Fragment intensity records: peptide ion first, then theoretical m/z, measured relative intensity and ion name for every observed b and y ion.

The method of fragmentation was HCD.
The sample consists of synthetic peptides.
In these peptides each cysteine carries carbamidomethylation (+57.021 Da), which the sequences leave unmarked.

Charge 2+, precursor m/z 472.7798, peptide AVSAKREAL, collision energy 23
171.113 30 b2
258.145 7 b3
371.714 9 b7^2+
387.727 100 y7^2+
407.233 10 b8^2+
437.261 15 y8^2+
616.378 11 y5
687.415 12 y6
774.447 79 y7

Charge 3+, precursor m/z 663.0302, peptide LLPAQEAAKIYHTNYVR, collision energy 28
175.119 7 y1
227.175 10 b2
274.187 2 y2
395.204 4 y6^2+
476.735 4 y7^2+
533.277 3 y8^2+
551.294 3 y4
597.325 4 y9^2+
632.844 6 y10^2+
652.341 9 y5
668.362 11 y11^2+
668.375 11 b12^2+
732.883 18 y12^2+
789.400 9 y6
796.913 23 y13^2+
832.431 24 y14^2+
880.958 100 y15^2+
922.536 3 b9
952.464 12 y7
1065.548 5 y8
1193.643 2 y9
1335.717 3 y11
1335.742 3 b12

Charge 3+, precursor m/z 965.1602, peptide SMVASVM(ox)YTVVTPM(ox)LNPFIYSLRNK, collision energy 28
219.080 100 b2
318.148 68 b3
389.185 17 b4
569.324 20 y9^2+
617.373 24 y5
780.436 49 y6
804.932 65 y13^2+
855.456 42 y14^2+
893.520 14 y7
904.990 39 y15^2+
954.524 32 y16^2+
1005.048 18 y17^2+
1086.580 32 y18^2+
1137.641 81 y9
1160.097 44 y19^2+
1209.632 40 y20^2+
1251.684 26 y10
1288.666 18 y22^2+
1608.857 48 y13
1709.904 14 y14

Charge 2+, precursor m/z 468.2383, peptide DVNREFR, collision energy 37
175.119 55 y1
215.103 15 b2
304.169 8 y4^2+
322.187 36 y2
329.146 1 b3
361.191 10 y5^2+
410.725 100 y6^2+
451.230 24 y3
485.247 15 b4
614.289 20 b5
761.358 8 b6

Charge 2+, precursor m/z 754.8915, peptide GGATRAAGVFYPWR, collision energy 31
175.119 96 y1
186.087 9 b3
287.135 10 b4
443.236 20 b5
458.251 45 y3
526.270 5 b11^2+
585.310 8 b7
621.314 19 y4
662.352 9 y11^2+
726.381 7 y13^2+
741.400 14 b9
768.383 35 y5
867.451 8 y6
888.469 38 b10
924.473 38 y7
995.510 35 y8
1051.532 100 b11
1066.547 59 y9
1334.664 34 b13

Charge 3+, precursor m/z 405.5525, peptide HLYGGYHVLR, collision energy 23
175.119 9 y1
251.150 38 b2
262.669 45 y4^2+
288.203 20 y2
344.200 6 y5^2+
372.711 6 y6^2+
387.271 56 y3
401.222 26 y7^2+
414.214 3 b3
414.693 36 b7^2+
464.227 7 b8^2+
471.235 1 b4
482.754 100 y8^2+
520.769 2 b9^2+
524.330 21 y4
528.257 17 b5
539.296 39 y9^2+
687.394 1 y5
691.320 28 b6
744.415 2 y6
801.437 15 y7
828.379 2 b7
964.500 3 y8

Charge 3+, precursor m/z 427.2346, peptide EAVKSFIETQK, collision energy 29
147.113 23 y1
201.087 1 b2
258.145 24 b5^2+
275.171 14 y2
309.676 4 y5^2+
376.219 46 y3
490.774 10 y8^2+
505.262 100 y4
540.308 3 y9^2+
575.827 1 y10^2+
618.346 30 y5
662.351 4 b6
765.414 4 y6
852.446 15 y7

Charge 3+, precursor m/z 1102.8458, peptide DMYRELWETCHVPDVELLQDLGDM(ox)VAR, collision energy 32
175.119 5 y1
246.156 3 y2
247.075 1 b2
345.224 2 y3
492.260 11 y4
497.726 1 b7^2+
562.247 4 b8^2+
566.239 3 b4
607.287 2 y5
612.771 4 b9^2+
664.308 9 y6
692.787 2 b10^2+
695.282 3 b5
761.316 100 b11^2+
777.392 15 y7
808.366 9 b6
810.850 60 b12^2+
843.922 6 y15^2+
892.419 12 y8
916.890 13 b14^2+
961.986 2 y17^2+
966.424 7 b15^2+
994.445 10 b7
1020.478 14 y9
1030.946 14 b16^2+
1087.488 11 b17^2+
1123.488 12 b8
1133.562 11 y10
1144.030 5 b18^2+
1208.059 3 b19^2+
1224.535 9 b9
1246.646 7 y11
1265.573 5 b20^2+
1350.625 1 b22^2+
1375.689 6 y12
1384.566 36 b10
1474.757 4 y13
1521.625 8 b11
1589.784 2 y14
1620.693 15 b12
1686.837 39 y15
1785.905 2 y16

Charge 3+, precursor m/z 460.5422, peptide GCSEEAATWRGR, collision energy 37
175.119 11 y1
218.059 15 b2
232.140 10 y2
287.664 2 y4^2+
305.091 2 b3
338.188 5 y5^2+
373.706 9 y6^2+
409.225 47 y7^2+
473.746 58 y8^2+
538.268 22 y9^2+
581.784 100 y10^2+
675.369 2 y5
746.406 6 y6
817.443 5 y7
946.485 4 y8

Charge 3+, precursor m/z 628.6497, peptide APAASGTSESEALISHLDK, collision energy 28
147.113 33 y1
169.097 82 b2
240.134 91 b3
262.140 13 y2
311.171 40 b4
356.703 9 y6^2+
375.224 14 y3
398.203 11 b5
413.245 11 y7^2+
448.764 24 y8^2+
512.283 28 y4
513.285 10 y9^2+
556.273 13 b7
556.801 9 y10^2+
599.315 100 y5
664.838 11 y12^2+
712.399 66 y6
715.362 10 y13^2+
743.873 38 y14^2+
772.347 18 b9
787.389 86 y15^2+
822.907 64 y16^2+
825.483 35 y7
858.426 98 y17^2+
869.418 11 b18^2+
896.520 35 y8
988.422 21 b11
1025.563 13 y9
1059.459 19 b12
1112.595 14 y10
1172.543 11 b13

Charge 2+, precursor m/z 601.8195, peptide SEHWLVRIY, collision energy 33
182.081 7 y1
217.082 3 b2
295.165 2 y2
354.141 40 b3
451.266 12 y3
454.741 15 b7^2+
493.782 56 y7^2+
511.283 4 b8^2+
540.220 10 b4
550.335 22 y4
558.303 2 y8^2+
653.304 5 b5
663.419 60 y5
752.373 2 b6
849.498 100 y6
908.474 1 b7
986.557 13 y7